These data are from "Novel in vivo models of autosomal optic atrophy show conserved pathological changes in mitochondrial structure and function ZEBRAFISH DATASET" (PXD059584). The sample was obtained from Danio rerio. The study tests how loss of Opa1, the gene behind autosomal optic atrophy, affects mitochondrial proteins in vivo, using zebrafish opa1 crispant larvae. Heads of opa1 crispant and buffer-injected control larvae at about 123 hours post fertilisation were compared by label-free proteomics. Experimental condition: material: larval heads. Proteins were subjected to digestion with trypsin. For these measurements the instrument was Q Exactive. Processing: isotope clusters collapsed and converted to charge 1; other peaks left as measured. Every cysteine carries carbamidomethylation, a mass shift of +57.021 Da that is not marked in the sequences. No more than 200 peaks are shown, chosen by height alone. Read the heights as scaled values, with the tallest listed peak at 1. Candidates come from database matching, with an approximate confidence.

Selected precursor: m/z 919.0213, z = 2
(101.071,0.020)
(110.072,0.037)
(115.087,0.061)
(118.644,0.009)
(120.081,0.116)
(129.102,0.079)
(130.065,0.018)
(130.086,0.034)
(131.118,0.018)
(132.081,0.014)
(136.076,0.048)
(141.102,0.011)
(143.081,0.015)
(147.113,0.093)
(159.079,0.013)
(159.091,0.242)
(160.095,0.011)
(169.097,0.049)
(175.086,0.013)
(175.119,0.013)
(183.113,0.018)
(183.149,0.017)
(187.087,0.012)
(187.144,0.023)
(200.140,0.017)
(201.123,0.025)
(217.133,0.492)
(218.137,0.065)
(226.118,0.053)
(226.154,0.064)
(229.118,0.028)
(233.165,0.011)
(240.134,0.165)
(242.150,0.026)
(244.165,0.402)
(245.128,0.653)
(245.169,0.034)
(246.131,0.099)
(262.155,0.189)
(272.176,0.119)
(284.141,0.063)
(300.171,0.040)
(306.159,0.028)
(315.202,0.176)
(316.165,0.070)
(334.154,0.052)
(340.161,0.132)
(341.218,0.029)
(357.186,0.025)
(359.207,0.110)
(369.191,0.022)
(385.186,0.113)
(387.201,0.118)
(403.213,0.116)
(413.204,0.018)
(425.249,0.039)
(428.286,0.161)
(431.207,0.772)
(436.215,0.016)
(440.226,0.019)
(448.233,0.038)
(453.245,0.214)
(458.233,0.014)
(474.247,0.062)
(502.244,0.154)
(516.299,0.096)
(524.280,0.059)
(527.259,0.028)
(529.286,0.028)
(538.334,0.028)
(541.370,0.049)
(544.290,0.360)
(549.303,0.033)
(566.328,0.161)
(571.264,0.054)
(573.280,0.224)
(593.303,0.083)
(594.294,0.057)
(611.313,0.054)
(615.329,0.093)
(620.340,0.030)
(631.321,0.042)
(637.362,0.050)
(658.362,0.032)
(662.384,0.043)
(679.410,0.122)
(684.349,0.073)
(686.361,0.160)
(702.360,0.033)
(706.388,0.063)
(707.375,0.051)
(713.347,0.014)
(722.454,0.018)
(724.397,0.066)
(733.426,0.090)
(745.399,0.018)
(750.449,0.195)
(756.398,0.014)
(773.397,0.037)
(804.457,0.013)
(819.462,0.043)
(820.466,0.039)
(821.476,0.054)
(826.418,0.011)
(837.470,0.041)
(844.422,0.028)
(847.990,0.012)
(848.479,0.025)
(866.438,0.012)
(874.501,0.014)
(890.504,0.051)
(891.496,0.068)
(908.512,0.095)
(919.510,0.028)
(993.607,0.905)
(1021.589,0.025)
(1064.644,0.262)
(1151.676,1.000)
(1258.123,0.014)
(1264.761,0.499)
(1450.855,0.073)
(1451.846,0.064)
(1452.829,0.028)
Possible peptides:
1. AAPFWISAPQNLILAPK (confidence 99%)
Mods: none; Formula: C89H137N21O21; Calculated mass: 1836.0298 Da; Cleavages seen: 12 of 16; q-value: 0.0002; Protein: Neural cell adhesion molecule L1 (nrcama, A0A8M2BC02); Location: 359-375; Neutral mass: 1836.028 Da
Labelled peaks: 101.071 imm. Q, 115.087 a2, 120.081 imm. F, 129.102 y1-H2O, 130.086 y1-NH3, 141.102 int AP-CO, 143.081 b2, 147.113 y1, 159.091 imm. W, 160.095 imm. W isotope, 169.097 int AP, 183.113 int IS-H2O, 201.123 int IS, 217.133 int PF-CO, 218.137 int PF-CO isotope, 226.118 int PQ, 226.154 y2-H2O, 240.134 b3, 244.165 y2, 245.128 int PF, 245.169 y2 isotope, 246.131 int PF isotope, 272.176 int WI-CO, 300.171 int WI, 306.159 int FW-CO, 315.202 y3, 316.165 int APF, 334.154 int FW, 340.161 int PQN, 341.218 int NLI, 359.207 a4, 369.191 b4-H2O, 387.201 b4, 428.286 y4, 431.207 int PFW, 453.245 int PQNL, 502.244 int APFW, 541.370 y5, 544.290 int PFWI, 566.328 int PQNLI, 573.280 b5, 631.321 int PFWIS, 679.410 int PQNLIL, 686.361 b6, 702.360 int PFWISA, 745.399 a7, 773.397 b7, 826.418 b8-H2O, 847.990 y15++, 874.501 y16-H2O++, 993.607 y9, 1064.644 y10, 1151.676 y11, 1264.761 y12